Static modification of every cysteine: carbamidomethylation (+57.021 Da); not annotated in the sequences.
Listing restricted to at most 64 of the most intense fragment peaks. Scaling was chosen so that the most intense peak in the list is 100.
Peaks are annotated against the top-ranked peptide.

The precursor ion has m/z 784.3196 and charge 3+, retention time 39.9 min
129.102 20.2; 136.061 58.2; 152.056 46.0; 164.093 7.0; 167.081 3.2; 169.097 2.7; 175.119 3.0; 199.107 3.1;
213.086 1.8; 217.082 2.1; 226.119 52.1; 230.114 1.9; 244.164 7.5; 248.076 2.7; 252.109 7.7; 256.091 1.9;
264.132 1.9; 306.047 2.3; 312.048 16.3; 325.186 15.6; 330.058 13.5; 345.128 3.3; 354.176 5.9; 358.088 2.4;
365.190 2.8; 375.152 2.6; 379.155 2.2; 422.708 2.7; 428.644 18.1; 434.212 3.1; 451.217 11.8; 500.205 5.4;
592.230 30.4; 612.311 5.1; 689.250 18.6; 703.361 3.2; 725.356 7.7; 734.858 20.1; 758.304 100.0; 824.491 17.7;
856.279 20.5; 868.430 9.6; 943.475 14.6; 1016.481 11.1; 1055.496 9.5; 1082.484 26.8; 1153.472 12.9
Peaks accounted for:
y1 +R: 175.119
y4 +PCC: 592.230
y6 +PS[Phospho]: 856.279
y6++: 428.644
b2 +NH: 252.109
b3 +L: 365.190
b6++ +S[Phospho]PQ: 379.155
b9++ +QGG: 500.205
y6-H3PO4: 758.304
y9-H3PO4: 1082.484
b4-H3PO4: 434.212
b8-H3PO4++: 422.708
b9-H3PO4++: 451.217
b11-H2O: 1153.472
int(GAT): 230.114
int(PQV): 325.186
int(PQQ): 354.176
Possible sequences:
  NHLS[Phospho]PQQGGATPQVPS[Phospho]PCCR | very high
Molecular formula: C89H145N31O36P2S2; Cleavages seen: 7 of 19; Taxon: Homo sapiens; Precursor neutral mass: 2349.937 Da; Residues whose order the peaks leave open: N1-H2, S4-Q6, Q7-G9, A10-V14, P15-S16, P17-C19

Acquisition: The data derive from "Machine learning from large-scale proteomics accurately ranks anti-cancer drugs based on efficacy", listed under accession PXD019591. The material is from Homo sapiens. The sample: material: cancer cell line. Cleaved with trypsin. Spectrometer: Q Exactive Plus.